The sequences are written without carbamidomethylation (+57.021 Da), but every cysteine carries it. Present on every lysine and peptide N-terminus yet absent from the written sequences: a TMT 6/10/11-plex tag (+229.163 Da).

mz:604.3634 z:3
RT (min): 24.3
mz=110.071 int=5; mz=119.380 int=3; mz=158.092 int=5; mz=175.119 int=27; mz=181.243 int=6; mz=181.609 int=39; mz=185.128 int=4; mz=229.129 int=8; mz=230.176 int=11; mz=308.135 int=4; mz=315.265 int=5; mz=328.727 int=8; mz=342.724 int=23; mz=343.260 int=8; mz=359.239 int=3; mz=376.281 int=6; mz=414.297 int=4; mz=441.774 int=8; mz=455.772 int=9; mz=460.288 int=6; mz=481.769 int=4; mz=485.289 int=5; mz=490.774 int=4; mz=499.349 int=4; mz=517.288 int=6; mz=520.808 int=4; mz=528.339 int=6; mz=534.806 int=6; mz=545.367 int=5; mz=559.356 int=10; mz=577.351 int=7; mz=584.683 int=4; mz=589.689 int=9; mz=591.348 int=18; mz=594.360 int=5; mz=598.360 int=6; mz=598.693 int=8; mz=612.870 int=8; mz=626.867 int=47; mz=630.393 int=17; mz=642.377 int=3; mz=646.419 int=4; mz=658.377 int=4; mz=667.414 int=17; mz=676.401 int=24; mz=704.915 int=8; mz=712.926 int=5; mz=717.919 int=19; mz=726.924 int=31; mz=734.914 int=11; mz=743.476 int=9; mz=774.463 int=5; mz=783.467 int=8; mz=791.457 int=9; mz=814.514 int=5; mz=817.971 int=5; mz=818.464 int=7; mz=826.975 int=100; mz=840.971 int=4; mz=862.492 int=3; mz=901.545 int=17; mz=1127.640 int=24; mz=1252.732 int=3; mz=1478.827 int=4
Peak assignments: y1-NH3 at 158.092, y1 at 175.119, int(AL) at 185.128, y2-NH3 at 229.129, a1 at 315.265, b4²⁺ at 342.724, b1 at 343.260, y3 at 359.239, b2 at 414.297, b6²⁺ at 455.772, y4 at 460.288, b7-NH3²⁺ at 490.774, b3 at 528.339, b8²⁺ at 534.806, y5 at 559.356, b9²⁺ at 591.348, prec-H2O³⁺ at 598.360, prec-NH3³⁺ at 598.693, b10²⁺ at 626.867, y6 at 630.393, y12²⁺ at 642.377, b4-NH3 at 667.414, b11²⁺ at 676.401, b12-H2O²⁺ at 717.919, b12²⁺ at 726.924, y14²⁺ at 734.914, y7 at 743.476, b13-H2O²⁺ at 774.463, b13²⁺ at 783.467, y8 at 814.514, y9 at 901.545, y11 at 1127.640, b10 at 1252.732
Rank 1: LANRPESALAVTLAR
Est. probability: 99%
Other candidates: none in contention
PTMs: only the fixed ones
Elemental formula: C76[13C]4H140N23[15N]O23
Monoisotopic mass: 1810.0628 Da
Precursor mass error: +3.1 ppm
Bond coverage: 13 of 14
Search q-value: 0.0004
From protein: Bifunctional protein PutA (putA, P09546)
Protein positions: 1110-1124
Species: Escherichia coli
Neutral mass: 1810.068 Da

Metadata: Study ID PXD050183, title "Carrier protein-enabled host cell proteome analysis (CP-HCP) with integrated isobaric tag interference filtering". Source organism: Escherichia coli. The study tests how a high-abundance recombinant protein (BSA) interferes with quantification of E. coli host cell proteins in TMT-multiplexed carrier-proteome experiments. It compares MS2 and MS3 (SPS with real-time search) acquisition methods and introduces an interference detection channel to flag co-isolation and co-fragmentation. Conditions of this sample: strain: DH5-alpha; material: cell lysate digest; medium: LB broth. Enzyme: trypsin. Run on Orbitrap Fusion, fragmented with HCD.